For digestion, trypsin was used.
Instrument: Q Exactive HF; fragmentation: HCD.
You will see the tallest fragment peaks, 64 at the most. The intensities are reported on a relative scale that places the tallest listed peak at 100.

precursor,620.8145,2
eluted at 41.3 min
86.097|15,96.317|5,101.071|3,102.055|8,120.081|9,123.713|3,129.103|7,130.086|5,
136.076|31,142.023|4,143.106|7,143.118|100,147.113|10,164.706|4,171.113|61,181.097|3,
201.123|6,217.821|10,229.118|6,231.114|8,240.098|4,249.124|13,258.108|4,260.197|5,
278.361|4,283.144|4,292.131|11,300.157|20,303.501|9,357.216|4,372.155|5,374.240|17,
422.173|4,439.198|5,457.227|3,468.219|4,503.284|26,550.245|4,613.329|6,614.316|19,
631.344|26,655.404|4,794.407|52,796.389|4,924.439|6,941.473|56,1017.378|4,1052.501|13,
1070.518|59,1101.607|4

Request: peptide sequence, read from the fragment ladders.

The precursor is at m/z 620.8145, its charge is 2+, and its neutral mass is 1239.614 Da.

y ladder, starting at 19.018 for water plus a proton, read from the C-terminus:
y1 147.113: +128.095 = K
y2 260.197: +113.084 = L/I
y3 374.240: +114.043 = N
y4 503.284: +129.044 = E
y5 631.344: +128.060 = Q
y6 794.407: +163.063 = Y
y7 941.473: +147.066 = F
y8 1070.518: +129.045 = E
MH+ minus the last y ion: 170.10 = possibly A + V, or G + L/I

Take a proton (1.007) as the start and read the b series from the N-terminus:
b2 171.113: +170.106 = possibly A + V, or G + L/I
b3 300.157: +129.044 = E

From these steps alone: <170.106>EFYQENLK. Each L may be isoleucine.

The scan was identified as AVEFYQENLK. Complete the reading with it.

- AV: calculated 170.106, observed 170.106
Its calculated mass is 1239.614 Da, and the precursor gives 1239.614.

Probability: 0.99
Explained peaks: a2 (143.118); b2 (171.113); y8 (1070.518); y7 (941.473); y6 (794.407); imm. Y (136.076); y5 (631.344); y4 (503.284); b3 (300.157); y5-NH3 (614.316); y3 (374.240); imm. L/I (86.097); y8-H2O (1052.501); YQ internal (292.131); y1 (147.113); imm. F (120.081); imm. E (102.055); y1-H2O (129.103); y5-H2O (613.329); VE-CO internal (201.123); VE internal (229.118); QEN internal (372.155); y2 (260.197); y1-NH3 (130.086); FYQ internal (439.198); y3-NH3 (357.216); QE internal (258.108); QE-H2O internal (240.098); imm. Q (101.071)